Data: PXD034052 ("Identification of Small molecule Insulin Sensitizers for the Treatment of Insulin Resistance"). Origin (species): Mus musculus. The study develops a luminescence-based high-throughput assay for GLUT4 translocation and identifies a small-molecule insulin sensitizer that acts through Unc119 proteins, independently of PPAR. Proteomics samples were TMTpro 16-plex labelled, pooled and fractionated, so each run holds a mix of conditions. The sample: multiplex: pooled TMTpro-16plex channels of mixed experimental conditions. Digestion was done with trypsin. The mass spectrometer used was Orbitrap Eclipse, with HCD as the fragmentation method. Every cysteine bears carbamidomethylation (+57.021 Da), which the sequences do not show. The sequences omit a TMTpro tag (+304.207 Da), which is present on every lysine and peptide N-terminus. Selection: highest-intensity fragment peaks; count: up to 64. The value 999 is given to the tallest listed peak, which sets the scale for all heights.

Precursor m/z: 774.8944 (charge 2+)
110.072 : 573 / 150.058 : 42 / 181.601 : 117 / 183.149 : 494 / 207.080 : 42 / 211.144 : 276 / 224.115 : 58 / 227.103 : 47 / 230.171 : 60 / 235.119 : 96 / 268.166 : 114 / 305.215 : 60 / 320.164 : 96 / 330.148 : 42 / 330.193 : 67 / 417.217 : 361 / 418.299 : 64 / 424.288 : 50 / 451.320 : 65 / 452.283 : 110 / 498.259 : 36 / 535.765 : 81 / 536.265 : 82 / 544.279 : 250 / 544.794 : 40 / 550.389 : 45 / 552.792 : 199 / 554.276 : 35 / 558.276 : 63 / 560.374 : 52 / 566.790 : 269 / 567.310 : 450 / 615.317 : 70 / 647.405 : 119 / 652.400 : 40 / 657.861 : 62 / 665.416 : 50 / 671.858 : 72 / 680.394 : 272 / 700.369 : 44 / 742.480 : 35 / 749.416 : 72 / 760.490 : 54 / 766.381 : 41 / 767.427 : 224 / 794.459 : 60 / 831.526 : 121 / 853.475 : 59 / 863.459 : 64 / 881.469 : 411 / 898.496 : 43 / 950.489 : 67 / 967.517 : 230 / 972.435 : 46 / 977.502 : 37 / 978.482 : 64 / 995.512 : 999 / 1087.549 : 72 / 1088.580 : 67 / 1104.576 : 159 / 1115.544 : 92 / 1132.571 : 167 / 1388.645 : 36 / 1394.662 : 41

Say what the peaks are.
m/z 110.072: Imm-H
m/z 150.058: y1
m/z 183.149: internal PL-CO
m/z 207.080: y2
m/z 211.144: internal PL
m/z 235.119: internal HP
m/z 268.166: internal PLG
m/z 305.215: cleaved tag
m/z 320.164: y3
m/z 417.217: y4
m/z 424.288: a1
m/z 452.283: b1
m/z 554.276: y5
m/z 558.276: b7-NH3^2
m/z 566.790: b7^2
m/z 567.310: b2
m/z 615.317: b8^2
m/z 652.400: a3
m/z 671.858: b9^2
m/z 680.394: b3
m/z 700.369: b10^2
m/z 749.416: b4-H2O
m/z 766.381: precursor-NH3^2
m/z 767.427: b4
m/z 853.475: a5
m/z 863.459: b5-H2O
m/z 881.469: b5
m/z 967.517: a6
m/z 977.502: b6-H2O
m/z 978.482: b6-NH3
m/z 995.512: b6
m/z 1104.576: a7
m/z 1115.544: b7-NH3
m/z 1132.571: b7

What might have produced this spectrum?
FDLSNNHPLGM, almost certain

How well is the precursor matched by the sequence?
m/z (calc) = 774.8936; error = +1.0 ppm.